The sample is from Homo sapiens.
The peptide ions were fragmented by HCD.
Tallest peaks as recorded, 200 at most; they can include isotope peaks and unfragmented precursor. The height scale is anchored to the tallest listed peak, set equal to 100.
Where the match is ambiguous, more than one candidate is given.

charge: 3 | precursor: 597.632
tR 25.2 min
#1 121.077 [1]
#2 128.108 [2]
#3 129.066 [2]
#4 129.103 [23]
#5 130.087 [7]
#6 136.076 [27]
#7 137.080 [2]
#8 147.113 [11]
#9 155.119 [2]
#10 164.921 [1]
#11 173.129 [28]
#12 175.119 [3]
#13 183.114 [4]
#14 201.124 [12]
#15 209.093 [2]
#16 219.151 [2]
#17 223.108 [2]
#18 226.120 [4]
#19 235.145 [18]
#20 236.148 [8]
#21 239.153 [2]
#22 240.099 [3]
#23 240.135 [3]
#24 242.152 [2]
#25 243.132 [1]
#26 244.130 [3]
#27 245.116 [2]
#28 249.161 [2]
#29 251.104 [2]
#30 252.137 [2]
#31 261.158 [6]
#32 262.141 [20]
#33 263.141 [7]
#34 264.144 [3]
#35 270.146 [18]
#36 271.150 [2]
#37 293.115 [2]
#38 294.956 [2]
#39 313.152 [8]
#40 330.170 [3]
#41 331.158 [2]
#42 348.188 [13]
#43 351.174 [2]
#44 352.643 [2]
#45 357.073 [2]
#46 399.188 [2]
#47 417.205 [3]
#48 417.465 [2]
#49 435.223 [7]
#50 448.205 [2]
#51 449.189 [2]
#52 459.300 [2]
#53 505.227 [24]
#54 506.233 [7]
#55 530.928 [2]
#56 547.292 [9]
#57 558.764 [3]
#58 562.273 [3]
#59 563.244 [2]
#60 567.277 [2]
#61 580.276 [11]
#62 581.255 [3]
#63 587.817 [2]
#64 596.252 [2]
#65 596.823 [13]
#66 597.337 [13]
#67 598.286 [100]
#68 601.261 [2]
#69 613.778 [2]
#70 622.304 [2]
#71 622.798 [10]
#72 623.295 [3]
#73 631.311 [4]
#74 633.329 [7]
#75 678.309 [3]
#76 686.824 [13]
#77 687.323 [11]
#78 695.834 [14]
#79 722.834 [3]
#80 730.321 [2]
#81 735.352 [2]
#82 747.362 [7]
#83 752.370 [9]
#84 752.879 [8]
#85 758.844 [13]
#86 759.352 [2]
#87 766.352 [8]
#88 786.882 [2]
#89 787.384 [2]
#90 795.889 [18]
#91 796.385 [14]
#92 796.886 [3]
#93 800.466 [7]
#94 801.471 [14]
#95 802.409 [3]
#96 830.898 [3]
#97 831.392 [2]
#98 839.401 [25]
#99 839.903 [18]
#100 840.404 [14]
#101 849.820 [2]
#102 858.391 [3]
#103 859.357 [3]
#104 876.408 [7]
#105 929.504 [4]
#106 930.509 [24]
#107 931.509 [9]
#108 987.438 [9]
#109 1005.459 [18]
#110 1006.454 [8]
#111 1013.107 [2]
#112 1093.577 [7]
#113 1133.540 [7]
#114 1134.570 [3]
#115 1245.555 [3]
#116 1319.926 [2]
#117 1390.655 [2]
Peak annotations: 147.113 (y1 +K), 262.141 (y2 +D), 448.205 (y4 +GE), 505.227 (y5 +G), 633.329 (y6 +K), 747.362 (y7 +N), 876.408 (y8 +E), 1005.459 (y9 +E), 1133.540 (y10 +K), 567.277 (y10^2), 631.311 (y11^2 +Q), 1390.655 (y12 +E), 695.834 (y12^2), 752.370 (y13^2 +I), 795.889 (y14^2 +S), 530.928 (y14^3), 839.401 (y15^2 +S), 201.124 (b2 +IS), 129.103 (y1-H2O), 130.087 (y1-NH3), 244.130 (y2-H2O), 245.116 (y2-NH3), 858.391 (y8-H2O), 987.438 (y9-H2O), 558.764 (y10-NH3^2), 622.304 (y11-H2O^2), 622.798 (y11-NH3^2), 686.824 (y12-H2O^2), 786.882 (y14-H2O^2), 787.384 (y14-NH3^2), 830.898 (y15-NH3^2), 183.114 (b2-H2O), 270.146 (b3-H2O), 173.129 (a2), 243.132 (internal IE), 263.141 (y2 isotope), 264.144 (y2 2nd isotope), 271.150 (b3-H2O isotope), 506.233 (y5 isotope), 623.295 (y11-NH3^2 isotope), 687.323 (y12-H2O^2 isotope), 796.385 (y14^2 isotope), 796.886 (y14^2 2nd isotope), 839.903 (y15^2 isotope), 840.404 (y15^2 2nd isotope), 1006.454 (y9 isotope)
Putative peptide: ISSIEQKEENKGGEDK
P(correct): 99%
Modifications: none | Formula: C73H123N21O31 | Calculated mass: 1789.8694 Da | Share of listed intensity explained: 48% | Protein's organism: Homo sapiens | Neutral mass: 1789.874 Da | Order not shown by the fragments: G13-E14